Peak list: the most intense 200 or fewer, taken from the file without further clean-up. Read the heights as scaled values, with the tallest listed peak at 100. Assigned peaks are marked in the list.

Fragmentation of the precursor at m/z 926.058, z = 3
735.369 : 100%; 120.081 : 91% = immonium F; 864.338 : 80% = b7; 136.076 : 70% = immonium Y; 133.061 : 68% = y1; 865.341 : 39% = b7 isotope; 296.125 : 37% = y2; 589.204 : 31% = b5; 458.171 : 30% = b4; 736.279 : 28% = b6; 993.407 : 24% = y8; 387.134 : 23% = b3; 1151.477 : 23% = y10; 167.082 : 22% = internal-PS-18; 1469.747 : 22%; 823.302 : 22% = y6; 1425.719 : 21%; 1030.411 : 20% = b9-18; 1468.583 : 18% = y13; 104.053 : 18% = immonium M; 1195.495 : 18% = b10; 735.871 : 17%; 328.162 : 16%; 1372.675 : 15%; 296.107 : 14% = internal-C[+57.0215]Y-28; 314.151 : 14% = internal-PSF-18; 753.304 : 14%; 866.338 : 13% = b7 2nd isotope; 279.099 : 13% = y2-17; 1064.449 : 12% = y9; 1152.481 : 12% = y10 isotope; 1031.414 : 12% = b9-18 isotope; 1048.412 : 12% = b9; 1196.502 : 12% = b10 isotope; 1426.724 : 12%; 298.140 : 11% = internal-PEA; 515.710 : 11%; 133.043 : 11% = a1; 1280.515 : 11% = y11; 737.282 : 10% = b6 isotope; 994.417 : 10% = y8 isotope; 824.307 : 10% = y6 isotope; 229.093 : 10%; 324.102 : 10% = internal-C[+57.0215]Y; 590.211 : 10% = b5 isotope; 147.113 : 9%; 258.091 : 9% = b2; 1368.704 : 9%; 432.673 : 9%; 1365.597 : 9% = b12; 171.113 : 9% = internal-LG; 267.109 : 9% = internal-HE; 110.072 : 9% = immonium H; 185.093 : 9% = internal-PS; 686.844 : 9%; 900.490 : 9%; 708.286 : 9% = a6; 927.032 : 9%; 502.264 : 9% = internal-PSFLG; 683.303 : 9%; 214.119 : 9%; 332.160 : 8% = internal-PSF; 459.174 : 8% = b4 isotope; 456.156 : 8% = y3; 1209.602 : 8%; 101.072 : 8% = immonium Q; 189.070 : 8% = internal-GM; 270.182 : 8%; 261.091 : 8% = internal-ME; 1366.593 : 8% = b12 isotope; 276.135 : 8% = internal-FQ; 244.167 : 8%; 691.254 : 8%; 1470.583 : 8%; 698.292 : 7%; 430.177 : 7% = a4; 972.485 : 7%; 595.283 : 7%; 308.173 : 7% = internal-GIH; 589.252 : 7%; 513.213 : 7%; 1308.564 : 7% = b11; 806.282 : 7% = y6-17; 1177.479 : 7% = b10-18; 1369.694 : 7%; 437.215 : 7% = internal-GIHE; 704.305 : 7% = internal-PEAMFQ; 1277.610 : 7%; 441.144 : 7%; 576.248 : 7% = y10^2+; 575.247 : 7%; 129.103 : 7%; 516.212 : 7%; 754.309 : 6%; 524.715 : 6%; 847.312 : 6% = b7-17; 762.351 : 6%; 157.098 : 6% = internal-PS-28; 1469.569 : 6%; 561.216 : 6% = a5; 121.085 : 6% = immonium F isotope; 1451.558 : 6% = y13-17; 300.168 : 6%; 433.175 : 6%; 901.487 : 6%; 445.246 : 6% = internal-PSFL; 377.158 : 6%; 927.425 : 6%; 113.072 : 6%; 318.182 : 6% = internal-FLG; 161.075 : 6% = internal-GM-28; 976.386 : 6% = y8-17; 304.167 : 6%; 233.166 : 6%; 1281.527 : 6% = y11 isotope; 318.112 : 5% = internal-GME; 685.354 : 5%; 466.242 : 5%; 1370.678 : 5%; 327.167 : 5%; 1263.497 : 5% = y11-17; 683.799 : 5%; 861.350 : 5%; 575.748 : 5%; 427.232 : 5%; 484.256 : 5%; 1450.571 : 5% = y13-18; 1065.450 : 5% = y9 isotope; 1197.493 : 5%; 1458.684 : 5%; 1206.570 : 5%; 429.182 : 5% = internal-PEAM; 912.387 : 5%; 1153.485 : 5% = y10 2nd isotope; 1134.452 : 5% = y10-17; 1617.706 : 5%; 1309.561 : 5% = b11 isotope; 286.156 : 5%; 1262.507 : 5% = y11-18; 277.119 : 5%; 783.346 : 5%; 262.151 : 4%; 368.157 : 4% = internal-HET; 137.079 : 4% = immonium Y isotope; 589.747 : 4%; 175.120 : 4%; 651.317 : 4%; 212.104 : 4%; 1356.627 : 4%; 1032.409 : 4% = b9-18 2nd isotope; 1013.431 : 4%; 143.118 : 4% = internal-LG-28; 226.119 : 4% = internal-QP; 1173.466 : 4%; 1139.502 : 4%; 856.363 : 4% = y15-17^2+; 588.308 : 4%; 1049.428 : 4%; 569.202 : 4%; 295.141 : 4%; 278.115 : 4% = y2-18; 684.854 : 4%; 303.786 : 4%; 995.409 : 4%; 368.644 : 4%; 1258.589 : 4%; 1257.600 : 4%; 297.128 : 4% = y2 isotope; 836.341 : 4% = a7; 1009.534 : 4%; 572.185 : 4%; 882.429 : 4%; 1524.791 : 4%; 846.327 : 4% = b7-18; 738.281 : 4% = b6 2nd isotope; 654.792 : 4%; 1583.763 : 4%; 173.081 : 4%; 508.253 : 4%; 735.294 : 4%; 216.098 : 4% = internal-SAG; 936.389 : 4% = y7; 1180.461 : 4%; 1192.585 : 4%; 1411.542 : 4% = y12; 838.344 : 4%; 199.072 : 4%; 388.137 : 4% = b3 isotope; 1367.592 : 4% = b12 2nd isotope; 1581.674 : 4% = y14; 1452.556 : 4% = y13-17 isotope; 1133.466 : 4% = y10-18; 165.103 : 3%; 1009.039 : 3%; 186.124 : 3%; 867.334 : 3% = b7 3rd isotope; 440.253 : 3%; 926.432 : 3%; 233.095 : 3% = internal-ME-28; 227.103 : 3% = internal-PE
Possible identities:
1. C[+57.0215]PEAMFQPSFLGMESAGIHETC[+57.0215]YN [almost certain]
PTMs: carbamidomethylation on C1 and carbamidomethylation on C22 | Molecular formula: C119H174N30O39S4 | Explained intensity: 63% | Bonds covered: 19 of 23 | Protein match: Actin, cytoplasmic-like (LOC116301916, A0A6P8IJM9) | Protein positions: 258-281

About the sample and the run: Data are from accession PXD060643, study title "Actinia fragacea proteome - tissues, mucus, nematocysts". Organism(s): Actinia fragacea. Sample conditions: extract: SDT buffer protein extract, trypsin digest. Proteolytic enzyme: trypsin. Data were collected with HCD fragmentation on Q Exactive HF.